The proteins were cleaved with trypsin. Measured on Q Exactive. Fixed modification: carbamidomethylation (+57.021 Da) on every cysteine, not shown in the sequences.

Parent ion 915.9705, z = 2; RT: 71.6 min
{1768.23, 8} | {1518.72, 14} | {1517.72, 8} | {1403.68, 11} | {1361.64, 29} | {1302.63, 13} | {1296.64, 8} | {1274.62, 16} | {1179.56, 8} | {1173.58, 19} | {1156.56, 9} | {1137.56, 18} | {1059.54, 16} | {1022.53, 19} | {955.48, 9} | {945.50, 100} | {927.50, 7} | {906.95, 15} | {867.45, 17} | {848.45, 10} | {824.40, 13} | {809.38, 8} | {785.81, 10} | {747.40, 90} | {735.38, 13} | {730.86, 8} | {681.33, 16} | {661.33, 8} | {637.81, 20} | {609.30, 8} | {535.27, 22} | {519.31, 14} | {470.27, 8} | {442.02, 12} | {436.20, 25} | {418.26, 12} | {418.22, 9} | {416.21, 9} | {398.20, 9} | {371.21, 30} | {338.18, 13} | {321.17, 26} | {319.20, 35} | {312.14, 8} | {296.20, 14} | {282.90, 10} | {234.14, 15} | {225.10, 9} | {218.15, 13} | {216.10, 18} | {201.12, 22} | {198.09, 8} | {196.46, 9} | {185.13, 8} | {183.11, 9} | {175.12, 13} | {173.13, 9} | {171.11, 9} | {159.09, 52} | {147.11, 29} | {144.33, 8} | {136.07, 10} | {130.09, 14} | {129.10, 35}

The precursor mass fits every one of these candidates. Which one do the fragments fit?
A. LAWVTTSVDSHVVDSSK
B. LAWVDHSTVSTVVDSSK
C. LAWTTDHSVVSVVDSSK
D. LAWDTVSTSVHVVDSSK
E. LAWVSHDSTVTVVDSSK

Candidate E. Matched b and y ions by option: 12 for A, 15 for B, 9 for C, 9 for D and 18 for E.

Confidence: 90%
Ions assigned: 129.10 y1-H2O; 130.09 y1-NH3; 147.11 y1; 159.09 imm(W); 185.13 b2; 234.14 y2; 321.17 y3; 371.21 b3; 436.20 y4; 470.27 b4; 535.27 y5; 637.81 y12++; 681.33 y13++; 730.86 y14++; 735.38 y7; 809.38 b7; 906.95 precursor-H2O++; 1022.53 y10; 1137.56 y11; 1179.56 b11-H2O; 1274.62 y12; 1296.64 b12; 1361.64 y13
Further peaks fit a co-eluting peptide: LSINTENNPTPMTVTAK, charge 2, m/z 915.97; its peaks: 201.12 b2; 218.15 y2; 319.20 y3; 418.26 y4; 519.31 y5; 747.40 y7; 848.45 y8; 945.50 y9; 1059.54 y10; 1173.58 y11; 1302.63 y12; 1403.68 y13; 1517.72 y14